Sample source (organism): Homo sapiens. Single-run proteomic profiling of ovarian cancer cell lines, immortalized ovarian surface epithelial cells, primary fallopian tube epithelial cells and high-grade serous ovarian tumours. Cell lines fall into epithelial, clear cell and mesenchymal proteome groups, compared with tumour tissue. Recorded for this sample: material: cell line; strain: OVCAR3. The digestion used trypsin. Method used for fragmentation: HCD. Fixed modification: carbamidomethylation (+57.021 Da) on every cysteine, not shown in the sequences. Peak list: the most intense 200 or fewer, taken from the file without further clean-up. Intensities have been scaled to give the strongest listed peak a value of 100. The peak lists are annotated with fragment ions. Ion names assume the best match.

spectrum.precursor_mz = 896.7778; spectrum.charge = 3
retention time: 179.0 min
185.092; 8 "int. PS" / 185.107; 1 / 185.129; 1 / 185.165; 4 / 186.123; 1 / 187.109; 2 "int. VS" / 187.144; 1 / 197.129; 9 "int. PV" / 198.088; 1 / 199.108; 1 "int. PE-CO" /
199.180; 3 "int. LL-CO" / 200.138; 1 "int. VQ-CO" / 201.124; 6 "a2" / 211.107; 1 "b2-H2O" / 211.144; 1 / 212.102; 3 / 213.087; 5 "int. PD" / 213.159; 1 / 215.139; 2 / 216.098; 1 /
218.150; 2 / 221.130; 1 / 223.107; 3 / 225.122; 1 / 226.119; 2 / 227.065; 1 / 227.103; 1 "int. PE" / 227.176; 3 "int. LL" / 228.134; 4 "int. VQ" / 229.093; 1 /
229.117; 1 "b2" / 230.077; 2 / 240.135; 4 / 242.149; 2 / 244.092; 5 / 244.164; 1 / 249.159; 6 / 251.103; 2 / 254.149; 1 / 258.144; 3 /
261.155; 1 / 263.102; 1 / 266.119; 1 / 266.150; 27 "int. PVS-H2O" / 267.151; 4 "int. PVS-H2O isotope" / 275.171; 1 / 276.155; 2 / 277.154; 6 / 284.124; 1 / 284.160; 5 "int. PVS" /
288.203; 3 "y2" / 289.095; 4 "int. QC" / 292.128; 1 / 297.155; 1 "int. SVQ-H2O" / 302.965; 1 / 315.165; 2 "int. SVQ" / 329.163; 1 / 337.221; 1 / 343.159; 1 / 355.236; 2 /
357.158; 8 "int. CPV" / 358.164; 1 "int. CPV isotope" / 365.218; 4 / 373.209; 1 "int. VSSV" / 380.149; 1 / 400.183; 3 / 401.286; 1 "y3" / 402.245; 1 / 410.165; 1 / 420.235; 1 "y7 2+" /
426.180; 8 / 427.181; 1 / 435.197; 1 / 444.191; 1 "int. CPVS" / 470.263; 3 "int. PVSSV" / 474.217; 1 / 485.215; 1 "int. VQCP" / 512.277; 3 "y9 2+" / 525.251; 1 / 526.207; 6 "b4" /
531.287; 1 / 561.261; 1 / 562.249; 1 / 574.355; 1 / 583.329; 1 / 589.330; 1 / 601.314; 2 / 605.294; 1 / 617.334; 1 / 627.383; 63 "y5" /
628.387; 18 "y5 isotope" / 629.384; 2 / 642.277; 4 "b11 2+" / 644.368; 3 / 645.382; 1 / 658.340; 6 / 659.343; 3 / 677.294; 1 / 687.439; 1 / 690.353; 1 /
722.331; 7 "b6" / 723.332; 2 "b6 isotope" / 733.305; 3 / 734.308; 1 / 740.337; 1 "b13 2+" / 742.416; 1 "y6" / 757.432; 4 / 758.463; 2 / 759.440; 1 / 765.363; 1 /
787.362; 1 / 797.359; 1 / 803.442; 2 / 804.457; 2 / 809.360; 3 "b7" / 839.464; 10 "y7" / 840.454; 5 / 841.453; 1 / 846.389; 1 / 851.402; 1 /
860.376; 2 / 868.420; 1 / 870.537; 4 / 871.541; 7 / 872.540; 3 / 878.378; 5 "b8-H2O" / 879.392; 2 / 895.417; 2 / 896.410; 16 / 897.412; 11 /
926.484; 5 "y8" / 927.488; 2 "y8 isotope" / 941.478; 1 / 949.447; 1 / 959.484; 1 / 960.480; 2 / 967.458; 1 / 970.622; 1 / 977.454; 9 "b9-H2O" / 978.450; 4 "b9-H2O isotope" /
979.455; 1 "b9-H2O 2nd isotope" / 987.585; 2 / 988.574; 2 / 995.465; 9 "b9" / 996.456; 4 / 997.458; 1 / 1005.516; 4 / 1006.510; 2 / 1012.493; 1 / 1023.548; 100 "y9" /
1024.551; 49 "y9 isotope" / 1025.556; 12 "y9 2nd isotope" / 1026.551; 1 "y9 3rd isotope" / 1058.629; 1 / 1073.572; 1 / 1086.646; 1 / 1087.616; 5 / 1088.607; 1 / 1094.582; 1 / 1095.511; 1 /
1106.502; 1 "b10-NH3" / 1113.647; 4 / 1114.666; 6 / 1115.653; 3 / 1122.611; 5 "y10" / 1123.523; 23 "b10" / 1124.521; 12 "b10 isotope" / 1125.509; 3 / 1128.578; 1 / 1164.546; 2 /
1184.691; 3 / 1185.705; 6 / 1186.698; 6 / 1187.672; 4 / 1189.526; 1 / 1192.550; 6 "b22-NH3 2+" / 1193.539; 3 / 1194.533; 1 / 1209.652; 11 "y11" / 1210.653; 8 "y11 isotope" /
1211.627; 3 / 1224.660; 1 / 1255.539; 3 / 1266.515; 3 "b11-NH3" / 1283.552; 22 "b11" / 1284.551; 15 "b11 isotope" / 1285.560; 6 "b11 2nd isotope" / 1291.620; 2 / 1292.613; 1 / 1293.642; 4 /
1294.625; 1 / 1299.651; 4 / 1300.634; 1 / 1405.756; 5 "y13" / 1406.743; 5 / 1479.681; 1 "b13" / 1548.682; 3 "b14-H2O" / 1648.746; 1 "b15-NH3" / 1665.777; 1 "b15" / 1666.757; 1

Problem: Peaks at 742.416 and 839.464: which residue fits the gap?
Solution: The match is proline (P): gap 97.048, residue mass 97.053.

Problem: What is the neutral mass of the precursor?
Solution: Computed: 2687.312 Da. Method: (m/z − 1.00728) × 3.

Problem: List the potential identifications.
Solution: DLCHPVSSVQCPVSVPSPDPELLR - 99%

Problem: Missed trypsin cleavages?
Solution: None.

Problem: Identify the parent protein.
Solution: Integrator complex assembly factor WDR73 (WDR73, Q6P4I2), residues 257 to 280.